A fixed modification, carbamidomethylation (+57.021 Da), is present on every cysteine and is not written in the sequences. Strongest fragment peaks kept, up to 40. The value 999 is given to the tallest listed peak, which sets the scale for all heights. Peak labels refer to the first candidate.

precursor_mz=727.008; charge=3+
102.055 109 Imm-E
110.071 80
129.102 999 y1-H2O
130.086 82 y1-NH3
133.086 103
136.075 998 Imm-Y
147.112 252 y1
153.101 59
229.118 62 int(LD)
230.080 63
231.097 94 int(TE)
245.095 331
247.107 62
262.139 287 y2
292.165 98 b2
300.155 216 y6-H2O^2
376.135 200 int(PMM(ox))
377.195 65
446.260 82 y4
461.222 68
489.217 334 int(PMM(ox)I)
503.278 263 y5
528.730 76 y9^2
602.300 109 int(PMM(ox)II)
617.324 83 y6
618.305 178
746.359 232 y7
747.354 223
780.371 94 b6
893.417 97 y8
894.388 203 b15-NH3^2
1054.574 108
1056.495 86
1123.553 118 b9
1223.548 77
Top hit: YKPMM(ox)IITEYM(ox)ENGALDK 50% / YKPM(ox)MIITEYM(ox)ENGALDK 50%
Localization is not certain.
Protein match: Ephrin type-A receptor 2 (EPHA2, P29317)

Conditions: Sample: Homo sapiens. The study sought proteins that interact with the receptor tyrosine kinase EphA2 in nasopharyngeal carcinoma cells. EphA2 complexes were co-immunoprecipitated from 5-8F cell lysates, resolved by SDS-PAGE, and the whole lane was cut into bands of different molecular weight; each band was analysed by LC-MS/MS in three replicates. Sample conditions: strain: 5-8F nasopharyngeal carcinoma cell line; material: cell lysate; health: nasopharyngeal carcinoma; extract: anti-EphA2 co-immunoprecipitate, SDS-PAGE in-gel tryptic digest. Digestion: trypsin. Run on Q Exactive, fragmented with HCD.